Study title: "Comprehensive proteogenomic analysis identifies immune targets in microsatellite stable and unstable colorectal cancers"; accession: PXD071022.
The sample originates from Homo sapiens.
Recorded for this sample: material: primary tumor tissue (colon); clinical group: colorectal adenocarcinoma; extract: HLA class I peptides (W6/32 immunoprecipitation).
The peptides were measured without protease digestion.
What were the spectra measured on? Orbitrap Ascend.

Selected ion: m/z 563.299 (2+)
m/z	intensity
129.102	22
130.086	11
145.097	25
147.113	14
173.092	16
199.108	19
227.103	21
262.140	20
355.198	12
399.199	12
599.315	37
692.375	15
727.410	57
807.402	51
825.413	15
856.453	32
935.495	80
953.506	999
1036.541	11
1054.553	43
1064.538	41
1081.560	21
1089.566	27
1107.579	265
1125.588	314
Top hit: ATPEKSLHDK
Confidence in the match: 99%
Alternatives: none close
PTMs: none
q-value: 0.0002
Organism: Homo sapiens
Measured neutral mass: 1124.583 Da
Order not fixed by the main ion series: E4-K5, S6-L7
Fragment matches:
129.102	22	y1-H2O
130.086	11	y1-NH3
145.097	25	a2
147.113	14	y1
173.092	16	b2
199.108	19	internal-TP
227.103	21	internal-PE
262.140	20	y2
355.198	12	b7-H2O 2+
399.199	12	y3
599.315	37	y5
692.375	15	internal-PEKSLH
727.410	57	?
807.402	51	?
825.413	15	?
856.453	32	y7
935.495	80	y8-H2O
953.506	999	y8
1036.541	11	y9-H2O
1054.553	43	y9
1064.538	41	?
1081.560	21	?
1089.566	27	?
1107.579	265	?
1125.588	314	precursor